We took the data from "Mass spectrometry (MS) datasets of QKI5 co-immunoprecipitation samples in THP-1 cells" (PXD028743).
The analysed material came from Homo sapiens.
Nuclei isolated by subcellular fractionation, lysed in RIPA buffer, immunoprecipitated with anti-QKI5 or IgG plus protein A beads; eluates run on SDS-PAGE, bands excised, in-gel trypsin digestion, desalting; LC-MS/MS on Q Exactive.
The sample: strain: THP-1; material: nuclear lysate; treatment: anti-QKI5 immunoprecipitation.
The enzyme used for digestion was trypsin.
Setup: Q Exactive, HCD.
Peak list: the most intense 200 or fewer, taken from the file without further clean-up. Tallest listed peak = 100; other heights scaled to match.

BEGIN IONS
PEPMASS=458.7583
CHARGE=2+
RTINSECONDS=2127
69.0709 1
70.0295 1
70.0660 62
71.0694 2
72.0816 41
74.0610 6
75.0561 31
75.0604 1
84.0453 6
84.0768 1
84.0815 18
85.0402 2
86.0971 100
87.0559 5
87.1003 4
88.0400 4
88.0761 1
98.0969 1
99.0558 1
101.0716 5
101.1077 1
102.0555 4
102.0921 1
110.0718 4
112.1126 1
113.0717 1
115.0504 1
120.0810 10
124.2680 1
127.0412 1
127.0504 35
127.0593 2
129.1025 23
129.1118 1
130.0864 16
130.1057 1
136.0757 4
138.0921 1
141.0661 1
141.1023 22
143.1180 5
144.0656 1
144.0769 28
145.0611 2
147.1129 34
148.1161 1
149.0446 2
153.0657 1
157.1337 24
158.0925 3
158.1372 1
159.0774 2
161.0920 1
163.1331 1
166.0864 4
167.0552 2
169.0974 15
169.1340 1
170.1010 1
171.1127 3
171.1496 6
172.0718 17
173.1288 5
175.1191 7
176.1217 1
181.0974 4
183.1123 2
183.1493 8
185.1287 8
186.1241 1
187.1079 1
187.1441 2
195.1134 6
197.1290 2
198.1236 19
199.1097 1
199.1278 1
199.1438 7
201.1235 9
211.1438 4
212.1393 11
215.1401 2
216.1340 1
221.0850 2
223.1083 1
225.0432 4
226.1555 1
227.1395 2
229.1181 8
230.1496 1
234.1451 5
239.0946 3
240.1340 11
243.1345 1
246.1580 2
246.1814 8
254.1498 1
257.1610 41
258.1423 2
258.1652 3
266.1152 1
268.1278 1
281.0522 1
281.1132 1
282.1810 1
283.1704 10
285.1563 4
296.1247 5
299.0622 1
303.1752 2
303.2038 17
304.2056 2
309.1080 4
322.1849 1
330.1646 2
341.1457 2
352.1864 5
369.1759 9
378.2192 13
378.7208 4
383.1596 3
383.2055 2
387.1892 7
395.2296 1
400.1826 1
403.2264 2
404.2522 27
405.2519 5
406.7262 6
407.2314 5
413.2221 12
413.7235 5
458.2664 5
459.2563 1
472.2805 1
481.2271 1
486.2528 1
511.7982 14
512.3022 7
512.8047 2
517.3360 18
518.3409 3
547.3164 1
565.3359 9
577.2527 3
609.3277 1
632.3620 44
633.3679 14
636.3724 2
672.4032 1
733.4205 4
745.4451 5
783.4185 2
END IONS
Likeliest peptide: (+57.02)-NLDITGVK
Assignment confidence: 0.90
Elemental formula: C39H69N11O14 | Error: -0.5 ppm | Explained intensity: 49% | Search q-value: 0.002 | Taxon: Homo sapiens | Residues whose order the peaks leave open: none
Peak labels: 86.0971 -> immonium L/I, 632.3620 -> y6, 72.0816 -> immonium V, 257.1610 -> a2, 147.1129 -> y1, 144.0769 -> a1, 404.2522 -> y4, 129.1025 -> y1-H2O, 517.3360 -> y5, 84.0815 -> immonium K-NH3, 172.0718 -> b1, 303.2038 -> y3, 130.0864 -> y1-NH3, 633.3679 -> y6 iso1, 201.1235 -> LD-CO internal, 229.1181 -> LD internal, 246.1814 -> y2, 387.1892 -> DITG internal, 74.0610 -> immonium T, 405.2519 -> y4 iso1, 745.4451 -> y7, 87.0559 -> immonium N, 285.1563 -> b2, 87.1003 -> immonium L/I iso1, 88.0400 -> immonium D, 258.1652 -> a2 iso1, 383.1596 -> b3-NH3, 518.3409 -> y5 iso1, 304.2056 -> y3 iso1, 159.0774 -> TG internal, 197.1290 -> IT-H2O internal, 215.1401 -> IT internal, 187.1441 -> IT-CO internal, 330.1646 -> DIT internal, 400.1826 -> b3, 101.1077 -> immonium K, 148.1161 -> y1 iso1, 268.1278 -> b2-NH3, 130.1057 -> y1-H2O iso1, 141.0661 -> TG-H2O internal